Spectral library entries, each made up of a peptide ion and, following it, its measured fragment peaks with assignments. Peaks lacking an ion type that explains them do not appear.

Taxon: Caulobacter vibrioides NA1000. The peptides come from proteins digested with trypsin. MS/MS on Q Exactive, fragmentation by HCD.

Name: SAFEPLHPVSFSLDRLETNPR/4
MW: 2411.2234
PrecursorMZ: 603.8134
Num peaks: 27
169.134 2 int(PV-CO)
175.119 3 y1+
183.150 3 int(PL-CO)
197.128 2 int(PV)
201.123 2 int(SL)
211.143 3 int(PL)
219.112 2 int(AF)
249.122 16 int(FE-CO)
255.145 2 y2-NH3+
277.118 12 int(FE)
306.143 3 b3+
348.203 17 int(PLH)
443.249 10 y7++
487.261 5 y4+
589.975 24 y15+++
660.022 27 y17+++
703.028 2 y18+++
717.868 9 y12++
718.373 10 y12++ iso1
752.060 6 y19+++
752.393 10 y19+++ iso1
767.394 7 y13++
807.415 2 y14-NH3++
815.930 100 y14++
833.430 6 b15-H2O++
884.462 19 y15++
989.531 13 y17++
Estimated probability: 0.99